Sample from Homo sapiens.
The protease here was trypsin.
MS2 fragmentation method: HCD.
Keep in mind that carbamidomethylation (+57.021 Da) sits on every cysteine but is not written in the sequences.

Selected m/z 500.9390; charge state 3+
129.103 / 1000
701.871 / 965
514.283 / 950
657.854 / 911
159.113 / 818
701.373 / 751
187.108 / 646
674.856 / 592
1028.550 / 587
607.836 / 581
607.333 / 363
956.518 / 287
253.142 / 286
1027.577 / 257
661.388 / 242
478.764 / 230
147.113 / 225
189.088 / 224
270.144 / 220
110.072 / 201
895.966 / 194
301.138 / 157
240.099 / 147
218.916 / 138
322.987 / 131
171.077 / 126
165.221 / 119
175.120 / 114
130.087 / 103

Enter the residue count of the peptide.
Its length is 15 residues.

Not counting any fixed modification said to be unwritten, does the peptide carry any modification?
No.

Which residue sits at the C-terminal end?
Lysine [K].

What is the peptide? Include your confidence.
VSTSVASAHTDGKIK, 0.99

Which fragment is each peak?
[(110.072, "immonium H"), (129.103, "y1-H2O"), (130.087, "y1-NH3"), (147.113, "y1"), (159.113, "a2"), (171.077, "ST-H2O internal"), (187.108, "b2"), (189.088, "ST internal"), (270.144, "b3-H2O"), (478.764, "y9²⁺"), (514.283, "y10²⁺"), (607.333, "y12²⁺"), (657.854, "y13²⁺"), (661.388, "y6"), (701.373, "y14²⁺"), (701.871, "y14²⁺ isotope"), (956.518, "y9")]

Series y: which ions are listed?
y1, y6, y9, y10, y12, y13 and y14.

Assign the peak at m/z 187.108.
Assignment for m/z 187.108: b2, i.e. the first 2 residues (VS), charge 1+.

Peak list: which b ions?
b2.

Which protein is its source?
Centromere protein L (CENPL, Q8N0S6), residues 307 to 321.